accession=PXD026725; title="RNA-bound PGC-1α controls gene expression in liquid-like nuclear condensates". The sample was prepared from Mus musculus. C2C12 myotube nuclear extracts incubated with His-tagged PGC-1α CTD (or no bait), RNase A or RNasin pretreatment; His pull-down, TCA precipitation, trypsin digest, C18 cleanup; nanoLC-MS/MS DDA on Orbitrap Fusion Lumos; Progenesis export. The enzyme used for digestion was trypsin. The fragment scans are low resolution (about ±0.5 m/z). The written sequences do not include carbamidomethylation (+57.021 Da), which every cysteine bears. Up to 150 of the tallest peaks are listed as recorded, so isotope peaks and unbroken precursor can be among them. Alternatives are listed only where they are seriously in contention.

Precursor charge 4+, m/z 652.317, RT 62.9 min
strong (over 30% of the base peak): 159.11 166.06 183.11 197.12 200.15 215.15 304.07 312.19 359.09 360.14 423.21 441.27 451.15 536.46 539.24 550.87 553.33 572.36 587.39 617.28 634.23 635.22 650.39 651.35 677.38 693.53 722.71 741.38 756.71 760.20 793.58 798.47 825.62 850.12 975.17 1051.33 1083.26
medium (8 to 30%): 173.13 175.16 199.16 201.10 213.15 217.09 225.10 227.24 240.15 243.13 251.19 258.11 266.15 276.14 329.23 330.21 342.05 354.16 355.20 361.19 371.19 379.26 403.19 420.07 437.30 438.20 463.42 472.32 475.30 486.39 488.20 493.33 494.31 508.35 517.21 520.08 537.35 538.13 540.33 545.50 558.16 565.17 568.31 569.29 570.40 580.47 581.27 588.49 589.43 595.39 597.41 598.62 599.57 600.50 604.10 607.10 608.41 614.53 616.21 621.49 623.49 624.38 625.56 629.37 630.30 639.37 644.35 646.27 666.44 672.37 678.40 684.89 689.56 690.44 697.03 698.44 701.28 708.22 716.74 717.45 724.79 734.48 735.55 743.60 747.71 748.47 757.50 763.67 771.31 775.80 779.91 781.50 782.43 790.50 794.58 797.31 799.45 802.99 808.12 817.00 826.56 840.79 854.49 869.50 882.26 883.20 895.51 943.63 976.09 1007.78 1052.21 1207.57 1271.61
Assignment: AQELSEWIHQLESEKFDLM[+15.9949]EK
Conf.: confident
PTMs: oxidation on M19 | Elemental formula: C115H176N28O39S | Monoisotopic mass: 2605.2370 Da | Matched intensity: 17% | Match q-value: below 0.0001 | Protein's organism: Mus musculus | Neutral mass: 2605.239 Da
Interpreted peaks:
- y2, 276.14
- y3, 423.21
- y4, 536.46
- y6, 798.47
- y10, 1271.61
- y13++, 825.62
- y13+++, 550.87
- y14++, 882.26
- y15++, 975.17
- y17++, 1083.26
- y17+++, 722.71
- y18+++, 760.20
- b2, 200.15
- b3, 329.23
- imm. W, 159.11
- y6 isotope, 799.45